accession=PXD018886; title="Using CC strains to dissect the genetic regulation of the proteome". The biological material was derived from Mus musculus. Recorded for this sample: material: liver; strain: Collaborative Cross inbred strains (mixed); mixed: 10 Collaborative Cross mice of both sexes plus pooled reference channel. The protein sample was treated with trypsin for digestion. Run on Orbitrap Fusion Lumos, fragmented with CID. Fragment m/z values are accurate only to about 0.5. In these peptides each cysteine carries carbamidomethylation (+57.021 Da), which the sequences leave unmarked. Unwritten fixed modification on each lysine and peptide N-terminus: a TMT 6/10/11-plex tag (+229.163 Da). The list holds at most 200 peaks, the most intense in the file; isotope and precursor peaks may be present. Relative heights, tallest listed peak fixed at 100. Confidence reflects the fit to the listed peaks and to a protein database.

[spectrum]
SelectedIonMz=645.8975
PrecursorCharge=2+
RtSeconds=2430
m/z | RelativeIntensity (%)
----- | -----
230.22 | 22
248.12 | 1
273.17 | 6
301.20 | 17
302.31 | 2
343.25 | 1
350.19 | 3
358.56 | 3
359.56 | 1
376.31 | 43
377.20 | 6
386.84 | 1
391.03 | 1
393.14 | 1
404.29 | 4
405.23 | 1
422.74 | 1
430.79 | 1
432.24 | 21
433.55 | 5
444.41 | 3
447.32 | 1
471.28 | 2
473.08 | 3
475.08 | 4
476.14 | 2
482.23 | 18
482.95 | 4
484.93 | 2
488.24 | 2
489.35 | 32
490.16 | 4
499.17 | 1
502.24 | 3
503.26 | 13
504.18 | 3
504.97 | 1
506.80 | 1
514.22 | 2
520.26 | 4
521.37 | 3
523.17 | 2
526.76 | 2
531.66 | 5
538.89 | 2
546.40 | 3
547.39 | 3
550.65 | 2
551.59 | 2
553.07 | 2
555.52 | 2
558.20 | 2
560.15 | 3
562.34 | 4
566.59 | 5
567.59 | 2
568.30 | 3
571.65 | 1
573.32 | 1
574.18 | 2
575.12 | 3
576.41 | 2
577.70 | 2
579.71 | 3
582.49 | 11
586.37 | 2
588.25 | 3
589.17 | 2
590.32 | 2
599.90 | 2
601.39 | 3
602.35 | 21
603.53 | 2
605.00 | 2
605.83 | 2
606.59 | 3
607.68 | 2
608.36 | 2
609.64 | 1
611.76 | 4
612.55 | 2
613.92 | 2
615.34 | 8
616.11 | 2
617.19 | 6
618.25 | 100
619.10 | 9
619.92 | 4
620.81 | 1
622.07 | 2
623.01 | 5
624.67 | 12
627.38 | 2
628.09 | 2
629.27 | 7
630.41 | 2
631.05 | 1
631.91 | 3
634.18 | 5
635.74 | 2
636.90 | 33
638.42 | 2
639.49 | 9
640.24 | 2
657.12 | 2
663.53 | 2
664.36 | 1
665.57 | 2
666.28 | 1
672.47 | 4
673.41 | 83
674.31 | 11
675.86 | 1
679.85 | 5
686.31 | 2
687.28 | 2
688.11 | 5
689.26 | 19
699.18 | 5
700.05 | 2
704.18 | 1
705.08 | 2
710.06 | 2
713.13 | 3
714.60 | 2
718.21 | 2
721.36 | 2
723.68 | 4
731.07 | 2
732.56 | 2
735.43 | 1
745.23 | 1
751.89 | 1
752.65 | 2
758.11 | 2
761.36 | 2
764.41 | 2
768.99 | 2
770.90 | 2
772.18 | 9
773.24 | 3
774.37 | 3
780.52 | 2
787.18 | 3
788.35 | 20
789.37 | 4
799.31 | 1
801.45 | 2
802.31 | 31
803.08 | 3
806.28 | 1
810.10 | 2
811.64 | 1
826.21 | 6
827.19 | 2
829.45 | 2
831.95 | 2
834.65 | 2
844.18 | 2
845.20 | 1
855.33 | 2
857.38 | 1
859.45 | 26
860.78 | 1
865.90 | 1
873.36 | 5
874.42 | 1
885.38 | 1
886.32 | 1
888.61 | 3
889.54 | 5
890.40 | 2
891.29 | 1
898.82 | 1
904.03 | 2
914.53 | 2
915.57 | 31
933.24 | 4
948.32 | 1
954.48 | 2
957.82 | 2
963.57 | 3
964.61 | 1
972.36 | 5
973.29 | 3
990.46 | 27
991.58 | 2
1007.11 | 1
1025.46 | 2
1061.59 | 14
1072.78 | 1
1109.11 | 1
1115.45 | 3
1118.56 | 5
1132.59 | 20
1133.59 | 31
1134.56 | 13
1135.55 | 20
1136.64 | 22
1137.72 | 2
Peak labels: 376.31 is y1 +K, 489.35 is y2 +L, 602.35 is y3 +L, 673.41 is y4 +A, 788.35 is y5 +D, 859.45 is y6 +A, 990.46 is y7 +M, 301.20 is b1 +A, 432.24 is b2 +M, 503.26 is b3 +A, 618.25 is b4 +D, 689.26 is b5 +A, 802.31 is b6 +L, 915.57 is b7 +L, 273.17 is a1, 404.29 is a2, 636.90 is parent-H2O++, 377.20 is y1 M+1, 490.16 is y2 M+1, 504.18 is b3 M+1, 603.53 is y3 M+1, 619.10 is b4 M+1, 674.31 is y4 M+1, 789.37 is y5 M+1, 991.58 is y7 M+1
Leading candidate: AMADALLK
How sure: confident
Lower-ranked matches: none
Modifications: only the fixed ones
Formula: C52[13C]8H105N11[15N]2O15S
Mass error: +1.7 ppm
Bonds covered: 7 of 7
Protein: Serine hydroxymethyltransferase, mitochondrial (Shmt2, Q9CZN7)
Taxon: Mus musculus
Cleavage: one end was not made by the enzyme